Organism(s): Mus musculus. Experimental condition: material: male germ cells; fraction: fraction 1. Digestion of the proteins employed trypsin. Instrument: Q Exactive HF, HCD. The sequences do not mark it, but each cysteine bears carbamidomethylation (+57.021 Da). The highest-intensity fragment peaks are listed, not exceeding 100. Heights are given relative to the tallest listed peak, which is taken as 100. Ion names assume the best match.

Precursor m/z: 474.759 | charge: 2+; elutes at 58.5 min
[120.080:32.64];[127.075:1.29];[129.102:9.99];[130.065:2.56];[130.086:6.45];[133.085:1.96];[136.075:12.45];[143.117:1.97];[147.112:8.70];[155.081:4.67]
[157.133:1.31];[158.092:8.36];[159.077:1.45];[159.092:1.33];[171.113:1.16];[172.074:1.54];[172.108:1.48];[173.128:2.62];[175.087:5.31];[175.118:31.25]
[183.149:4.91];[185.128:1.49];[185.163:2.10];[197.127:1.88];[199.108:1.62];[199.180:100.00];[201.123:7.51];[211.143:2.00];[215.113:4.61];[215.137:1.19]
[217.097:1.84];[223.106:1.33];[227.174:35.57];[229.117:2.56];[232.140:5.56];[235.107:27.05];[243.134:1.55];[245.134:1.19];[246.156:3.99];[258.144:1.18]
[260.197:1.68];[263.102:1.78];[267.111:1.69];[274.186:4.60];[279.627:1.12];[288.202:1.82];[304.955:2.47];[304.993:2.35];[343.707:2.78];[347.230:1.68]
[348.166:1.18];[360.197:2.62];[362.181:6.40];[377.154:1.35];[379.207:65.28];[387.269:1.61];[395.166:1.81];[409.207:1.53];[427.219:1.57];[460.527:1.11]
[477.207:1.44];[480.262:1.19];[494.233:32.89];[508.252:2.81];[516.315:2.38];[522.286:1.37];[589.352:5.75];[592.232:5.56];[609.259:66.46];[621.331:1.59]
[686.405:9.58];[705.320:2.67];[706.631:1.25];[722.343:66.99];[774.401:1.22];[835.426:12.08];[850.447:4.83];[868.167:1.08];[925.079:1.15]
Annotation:
- 175.118: y1
- 232.140: y2
- 379.207: y3
- 494.233: y4
- 609.259: y5
- 722.343: y6
- 835.426: y7
- 227.174: b2
- 774.401: b7
- 158.092: y1-NH3
- 215.113: y2-NH3
- 362.181: y3-NH3
- 477.207: y4-NH3
- 592.232: y5-NH3
- 705.320: y6-NH3
- 199.180: a2
- 201.123: internal IN(+0.98)-CO
- 229.117: internal IN(+0.98)
- 235.107: internal DF-CO
- 263.102: internal DF
- 120.080: F immonium
Best match: LLIN(+0.98)DFGR
ID confidence: 0.99
Elemental formula: C43H69N11O13
Calculated mass: 947.5076 Da
Matched intensity: 77%
Bonds covered: 7 of 7
Stretches of unproven order: none